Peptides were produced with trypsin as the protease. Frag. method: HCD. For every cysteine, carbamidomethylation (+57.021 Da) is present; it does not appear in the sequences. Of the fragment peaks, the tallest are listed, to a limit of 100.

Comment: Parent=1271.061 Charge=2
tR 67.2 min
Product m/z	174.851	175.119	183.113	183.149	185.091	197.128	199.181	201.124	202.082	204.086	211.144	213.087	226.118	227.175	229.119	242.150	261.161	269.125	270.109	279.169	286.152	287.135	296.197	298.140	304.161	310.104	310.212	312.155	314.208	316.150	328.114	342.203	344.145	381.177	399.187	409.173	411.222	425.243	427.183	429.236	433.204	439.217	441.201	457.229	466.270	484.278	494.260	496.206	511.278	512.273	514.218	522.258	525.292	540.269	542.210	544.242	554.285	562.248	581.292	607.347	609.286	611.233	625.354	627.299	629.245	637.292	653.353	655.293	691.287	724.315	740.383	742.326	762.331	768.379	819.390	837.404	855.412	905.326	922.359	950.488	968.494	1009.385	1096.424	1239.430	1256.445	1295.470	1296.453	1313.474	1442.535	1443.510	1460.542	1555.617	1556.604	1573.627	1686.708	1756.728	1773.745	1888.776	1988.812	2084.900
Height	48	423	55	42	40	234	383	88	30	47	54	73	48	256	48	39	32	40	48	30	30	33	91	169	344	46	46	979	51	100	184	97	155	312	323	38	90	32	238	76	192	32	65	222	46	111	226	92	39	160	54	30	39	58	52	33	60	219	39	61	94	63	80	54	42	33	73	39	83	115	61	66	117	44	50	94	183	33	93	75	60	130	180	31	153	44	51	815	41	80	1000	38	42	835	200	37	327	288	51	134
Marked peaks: 175.119: y_1; 304.161: y_2; 433.204: y_3; 562.248: y_4; 691.287: y_5; 762.331: y_6; 922.359: y_7; 1009.385: y_8; 1096.424: y_9; 1256.445: y_10; 1313.474: y_11; 1460.542: y_12; 1573.627: y_13; 1686.708: y_14; 1773.745: y_15; 1888.776: y_16; 2084.900: y_18; 227.175: b_2; 342.203: b_3; 457.229: b_4; 554.285: b_5; 653.353: b_6; 768.379: b_7; 855.412: b_8; 968.494: b_9; 286.152: y_2-H2O; 287.135: y_2-NH3; 544.242: y_4-H2O; 905.326: y_7-NH3; 1239.430: y_10-NH3; 1295.470: y_11-H2O; 1296.453: y_11-NH3; 1442.535: y_12-H2O; 1443.510: y_12-NH3; 1555.617: y_13-H2O; 1556.604: y_13-NH3; 1756.728: y_15-NH3; 439.217: b_4-H2O; 837.404: b_8-H2O; 950.488: b_9-H2O; 199.181: a_2; 314.208: a_3; 429.236: a_4; 625.354: a_6; 740.383: a_7; 183.113: internal SI-H2O; 185.091: internal DP-CO; 197.128: internal PV; 201.124: internal SI; 213.087: internal DP; 229.119: internal LD; 261.161: internal IF; 298.140: internal DSI-H2O; 312.155: internal DPV; 316.150: internal DSI; 328.114: internal DDP; 344.145: internal LDD; 399.187: internal PVDS; 427.183: internal DDPV; 441.201: internal LDDP; 512.273: internal PVDSI
Rank 1: LLDDPVDSIIFGCSSCAEEEER
How sure: 0.99
Bond coverage: 20 of 21 | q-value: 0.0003 | Neutral mass: 2540.107 Da